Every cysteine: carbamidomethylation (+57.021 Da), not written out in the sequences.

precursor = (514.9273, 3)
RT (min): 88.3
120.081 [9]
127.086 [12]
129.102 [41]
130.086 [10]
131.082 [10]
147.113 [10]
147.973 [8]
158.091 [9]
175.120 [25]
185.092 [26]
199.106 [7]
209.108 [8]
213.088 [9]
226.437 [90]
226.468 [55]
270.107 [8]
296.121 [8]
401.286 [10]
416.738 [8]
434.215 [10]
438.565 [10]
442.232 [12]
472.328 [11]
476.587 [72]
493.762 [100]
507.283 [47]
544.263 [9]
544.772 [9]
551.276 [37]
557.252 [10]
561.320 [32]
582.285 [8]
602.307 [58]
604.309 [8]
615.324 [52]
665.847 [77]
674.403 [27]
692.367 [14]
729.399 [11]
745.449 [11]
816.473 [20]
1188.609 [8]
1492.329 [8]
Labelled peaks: y1 (175.120), y3 (434.215), y5 (602.307), y8++ (493.762), y9++ (551.276), y10++ (615.324), y11++ (665.847), y12+++ (476.587), b2 (213.088), b4 (442.232), b5 (557.252), y1-NH3 (158.091), b3-H2O (296.121), a2 (185.092), internal PT (199.106)
Top candidate: DPTKDLRDPAVCR (near certain)
Modified residues: only the fixed ones
Molecular formula: C63H107N21O22S
Calculated mass: 1541.7620 Da
Precursor error: -1.3 ppm
Backbone bonds with an ion: 8 of 12
Protein: Laminin subunit beta-2 (LAMB2, P55268)
Measured neutral mass: 1541.760 Da
Residues whose order the peaks leave open: L6-D8, P9-A10, V11-C12

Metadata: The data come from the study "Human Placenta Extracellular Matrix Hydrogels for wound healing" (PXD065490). Sampled organism(s): Homo sapiens. Recorded for this sample: material: decellularized placental extracellular matrix. Cleaved with trypsin. Mass spectrometer used: Orbitrap Exploris 480.